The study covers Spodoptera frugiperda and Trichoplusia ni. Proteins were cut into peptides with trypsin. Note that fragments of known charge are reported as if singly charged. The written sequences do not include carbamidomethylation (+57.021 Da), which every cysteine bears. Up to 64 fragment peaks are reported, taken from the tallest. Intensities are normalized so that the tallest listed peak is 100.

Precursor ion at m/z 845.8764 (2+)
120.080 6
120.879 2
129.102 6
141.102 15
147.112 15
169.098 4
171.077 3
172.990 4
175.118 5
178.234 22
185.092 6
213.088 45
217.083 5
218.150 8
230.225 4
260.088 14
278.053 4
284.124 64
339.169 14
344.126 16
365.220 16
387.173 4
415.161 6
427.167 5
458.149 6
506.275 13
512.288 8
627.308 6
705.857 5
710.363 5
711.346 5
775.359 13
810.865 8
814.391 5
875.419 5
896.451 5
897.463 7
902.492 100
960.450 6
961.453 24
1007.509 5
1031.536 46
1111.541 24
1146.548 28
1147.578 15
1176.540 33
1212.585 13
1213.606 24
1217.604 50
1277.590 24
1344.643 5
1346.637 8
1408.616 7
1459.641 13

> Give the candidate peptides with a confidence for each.
  APDMTSQSVM(+15.99)DFFAK: near certain

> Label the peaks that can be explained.
immonium F at 120.080, y1-H2O at 129.102, a2 at 141.102, y1 at 147.112, b2 at 169.098, y2 at 218.150, b3 at 284.124, y3 at 365.220, a4 at 387.173, b4 at 415.161, y4 at 512.288, y5 at 627.308, y8-CH4SO at 896.451, y8 at 960.450, y10-CH4SO at 1111.541, y11-CH4SO at 1212.585

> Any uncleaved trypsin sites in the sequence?
Zero.

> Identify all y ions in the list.
y1, y2, y3, y4, y5 and y8.